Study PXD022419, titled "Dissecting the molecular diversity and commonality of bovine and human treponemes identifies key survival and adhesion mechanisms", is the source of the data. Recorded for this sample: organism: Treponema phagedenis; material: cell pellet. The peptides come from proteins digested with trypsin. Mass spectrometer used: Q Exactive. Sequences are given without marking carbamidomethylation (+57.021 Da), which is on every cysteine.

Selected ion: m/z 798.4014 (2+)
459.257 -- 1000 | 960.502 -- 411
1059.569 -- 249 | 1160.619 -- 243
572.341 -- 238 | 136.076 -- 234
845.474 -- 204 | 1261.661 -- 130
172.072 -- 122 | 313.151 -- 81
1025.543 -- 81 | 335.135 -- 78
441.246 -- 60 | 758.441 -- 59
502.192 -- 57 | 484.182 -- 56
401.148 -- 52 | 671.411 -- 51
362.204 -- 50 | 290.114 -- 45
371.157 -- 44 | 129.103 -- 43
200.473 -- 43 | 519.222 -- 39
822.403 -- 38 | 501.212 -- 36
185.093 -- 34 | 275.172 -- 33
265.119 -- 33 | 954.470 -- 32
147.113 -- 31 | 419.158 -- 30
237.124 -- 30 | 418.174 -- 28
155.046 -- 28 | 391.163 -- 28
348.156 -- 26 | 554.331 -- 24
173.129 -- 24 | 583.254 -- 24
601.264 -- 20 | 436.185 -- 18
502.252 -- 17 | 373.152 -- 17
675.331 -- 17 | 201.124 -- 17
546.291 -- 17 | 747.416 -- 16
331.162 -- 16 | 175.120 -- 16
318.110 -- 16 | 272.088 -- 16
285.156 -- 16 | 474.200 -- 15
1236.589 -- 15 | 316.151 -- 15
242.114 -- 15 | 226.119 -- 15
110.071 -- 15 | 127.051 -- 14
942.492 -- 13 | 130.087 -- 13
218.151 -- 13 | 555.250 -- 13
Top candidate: GNYTTVDSSVLPSGAK [firm]
Modified residues: none | Formula: C68H110N18O26 | Precursor mass error: +2.7 ppm | Bonds covered: 14 of 15 | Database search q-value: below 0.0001 | Protein match: Fibronectin type III domain protein (FUT82_06470, A0A0B7GVV6) | Observed mass: 1594.788 Da | Order taken from the database: G1-N2
Peak labels: 129.103: y1-18; 130.087: y1-17; 136.076: imm Y; 147.113: y1; 155.046: b2-17; 172.072: b2; 185.093: internal-PS; 201.124: y2-17; 218.151: y2; 237.124: internal-YT-28; 242.114: internal-PSG; 265.119: internal-YT; 275.172: y3; 313.151: internal-PSGA; 316.151: internal-TVD; 318.110: b3-17; 335.135: b3; 362.204: y4; 418.174: b4-18; 419.158: b4-17; 436.185: b4; 441.246: y5-18; 459.257: y5; 519.222: b5-18; 554.331: y6-18; 572.341: y6; 671.411: y7; 758.441: y8; 845.474: y9; 942.492: y10-18; 960.502: y10; 1059.569: y11; 1160.619: y12; 1261.661: y13